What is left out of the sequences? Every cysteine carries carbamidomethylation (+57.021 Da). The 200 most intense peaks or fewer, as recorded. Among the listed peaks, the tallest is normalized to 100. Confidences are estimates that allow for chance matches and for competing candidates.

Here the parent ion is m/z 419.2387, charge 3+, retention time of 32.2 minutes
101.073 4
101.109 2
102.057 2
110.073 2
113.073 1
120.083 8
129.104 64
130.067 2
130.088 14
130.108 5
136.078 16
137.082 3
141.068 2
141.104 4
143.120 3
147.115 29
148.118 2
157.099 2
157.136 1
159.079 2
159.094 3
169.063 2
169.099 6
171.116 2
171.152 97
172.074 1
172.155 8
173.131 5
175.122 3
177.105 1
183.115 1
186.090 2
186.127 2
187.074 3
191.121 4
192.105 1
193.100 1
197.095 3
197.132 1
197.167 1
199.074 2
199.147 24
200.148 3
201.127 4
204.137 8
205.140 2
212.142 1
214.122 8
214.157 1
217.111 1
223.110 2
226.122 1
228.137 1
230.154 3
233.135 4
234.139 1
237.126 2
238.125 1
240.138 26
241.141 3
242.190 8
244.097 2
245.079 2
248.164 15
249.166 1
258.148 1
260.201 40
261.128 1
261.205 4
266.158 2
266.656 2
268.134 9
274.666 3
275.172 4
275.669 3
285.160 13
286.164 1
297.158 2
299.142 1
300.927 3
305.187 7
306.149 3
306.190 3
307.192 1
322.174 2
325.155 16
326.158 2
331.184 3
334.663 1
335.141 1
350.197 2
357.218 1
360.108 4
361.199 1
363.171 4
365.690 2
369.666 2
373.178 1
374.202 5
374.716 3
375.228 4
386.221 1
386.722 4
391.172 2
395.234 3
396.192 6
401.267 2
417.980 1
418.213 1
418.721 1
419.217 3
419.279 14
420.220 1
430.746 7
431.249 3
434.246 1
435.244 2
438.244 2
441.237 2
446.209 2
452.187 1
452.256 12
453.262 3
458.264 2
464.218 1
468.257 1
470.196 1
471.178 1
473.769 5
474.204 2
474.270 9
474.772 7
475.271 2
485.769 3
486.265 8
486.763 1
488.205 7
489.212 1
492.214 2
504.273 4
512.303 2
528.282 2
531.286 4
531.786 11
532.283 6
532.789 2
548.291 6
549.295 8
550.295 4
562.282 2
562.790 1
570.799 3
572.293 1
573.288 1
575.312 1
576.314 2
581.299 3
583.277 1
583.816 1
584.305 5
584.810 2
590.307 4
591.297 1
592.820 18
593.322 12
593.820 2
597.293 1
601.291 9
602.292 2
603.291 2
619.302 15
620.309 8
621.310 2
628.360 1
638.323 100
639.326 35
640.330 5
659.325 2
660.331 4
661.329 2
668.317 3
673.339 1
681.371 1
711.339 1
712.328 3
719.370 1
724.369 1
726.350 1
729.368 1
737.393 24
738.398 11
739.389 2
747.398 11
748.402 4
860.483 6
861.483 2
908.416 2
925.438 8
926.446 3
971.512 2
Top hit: AD(-h2o)VKIKDEDLK
Confidence in the match: probable, 85%
Elemental formula: C55H94N14O19 | Monoisotopic mass: 1254.6820 Da | Precursor mass error: +9.8 ppm | Explained intensity: 29% | Backbone bonds with an ion: 9 of 10 | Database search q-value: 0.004 | Observed mass: 1254.694 Da | Order taken from the database: A1-D2
Identified fragments:
ion	m/z
y1	147.115
y2	260.201
y3	375.228
y4	504.273
y5	619.302
y6	747.398
y6^2	374.202
y7	860.483
y7^2	430.746
b2	169.063
b3	268.134
y1-H2O	129.104
y1-NH3	130.088
y2-H2O	242.190
y3-H2O	357.218
y4-H2O	486.265
y5-H2O	601.291
y6-NH3^2	365.690
a2	141.068
a3	240.138
precursor^2	628.360
int. DED	360.108
int. KDE	373.178
int. KDED	488.205
K immonium	101.109
E immonium	102.057
y1-H2O+i	130.108
y1+i	148.118
a3+i	241.141
y2+i	261.205
y7^2+i	431.249
int. KDED+i	489.212
y5-H2O+i	602.292
y5+i	620.309
y5+2i	621.310
y6+i	748.402
y7+i	861.483

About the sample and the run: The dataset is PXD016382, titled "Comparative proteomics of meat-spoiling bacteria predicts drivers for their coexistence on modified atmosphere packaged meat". The sample: material: bacterial cells; medium: meat simulation medium; time: exponential growth phase. The peptides result from digestion with trypsin. Spectra were acquired by HCD fragmentation; the instrument was Q Exactive HF-X.